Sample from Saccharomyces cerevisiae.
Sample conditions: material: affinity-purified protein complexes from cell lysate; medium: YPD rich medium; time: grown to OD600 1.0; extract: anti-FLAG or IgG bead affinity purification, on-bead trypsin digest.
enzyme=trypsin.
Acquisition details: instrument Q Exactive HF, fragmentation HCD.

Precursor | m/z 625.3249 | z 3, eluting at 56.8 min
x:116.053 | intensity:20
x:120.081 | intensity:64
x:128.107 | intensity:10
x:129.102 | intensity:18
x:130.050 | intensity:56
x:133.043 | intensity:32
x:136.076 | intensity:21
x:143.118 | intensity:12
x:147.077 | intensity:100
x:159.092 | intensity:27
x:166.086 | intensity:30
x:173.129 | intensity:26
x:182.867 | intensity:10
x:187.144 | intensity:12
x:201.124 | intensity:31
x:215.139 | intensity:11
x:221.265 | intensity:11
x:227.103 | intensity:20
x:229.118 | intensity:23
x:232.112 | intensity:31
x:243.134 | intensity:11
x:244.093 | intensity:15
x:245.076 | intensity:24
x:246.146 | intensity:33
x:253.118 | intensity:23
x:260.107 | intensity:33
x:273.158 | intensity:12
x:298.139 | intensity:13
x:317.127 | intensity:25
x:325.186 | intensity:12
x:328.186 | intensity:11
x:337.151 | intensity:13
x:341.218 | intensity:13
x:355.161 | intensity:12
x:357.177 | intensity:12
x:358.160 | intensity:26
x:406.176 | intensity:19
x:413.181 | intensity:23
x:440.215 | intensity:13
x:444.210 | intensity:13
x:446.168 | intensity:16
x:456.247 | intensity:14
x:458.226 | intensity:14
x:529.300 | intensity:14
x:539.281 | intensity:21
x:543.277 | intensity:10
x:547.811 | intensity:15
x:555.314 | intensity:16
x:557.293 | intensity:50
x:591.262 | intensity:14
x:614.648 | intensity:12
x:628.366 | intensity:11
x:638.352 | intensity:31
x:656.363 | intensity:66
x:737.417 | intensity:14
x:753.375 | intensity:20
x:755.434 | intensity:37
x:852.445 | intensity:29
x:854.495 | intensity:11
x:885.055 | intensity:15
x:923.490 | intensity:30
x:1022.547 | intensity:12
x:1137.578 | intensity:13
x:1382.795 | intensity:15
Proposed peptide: VTDGALVVVDTIEGVC[Carbamidomethyl]VQ - 99%
Mods: carbamidomethylation on C16 | Error: +1.4 ppm | Matched intensity: 49% | Bond coverage: 9 of 17 | From protein: Elongation factor 2 (EFT1, P32324) | Species: Saccharomyces cerevisiae | Measured neutral mass: 1872.953 Da
Identified fragments:
| m/z | ion |
|---|---|
| 147.077 | y1 +Q |
| 246.146 | y2 +V |
| 406.176 | y3 +C[Carbamidomethyl] |
| 201.124 | b2 +VT |
| 444.210 | b5 +DGA |
| 557.293 | b6 +L |
| 656.363 | b7 +V |
| 755.434 | b8 +V |
| 854.495 | b9 +V |
| 130.050 | y1-17 |
| 229.118 | y2-17 |
| 298.139 | b3-18 |
| 355.161 | b4-18 |
| 539.281 | b6-18 |
| 638.352 | b7-18 |
| 737.417 | b8-18 |
| 173.129 | a2 |
| 529.300 | a6 |
| 628.366 | a7 |
| 244.093 | int(DGA) |
| 317.127 | int(GVC[Carbamidomethyl]) |
| 341.218 | int(GALV) |
| 357.177 | int(DGAL) |
| 446.168 | int(EGVC[Carbamidomethyl]) |
| 133.043 | Imm-C(cam) |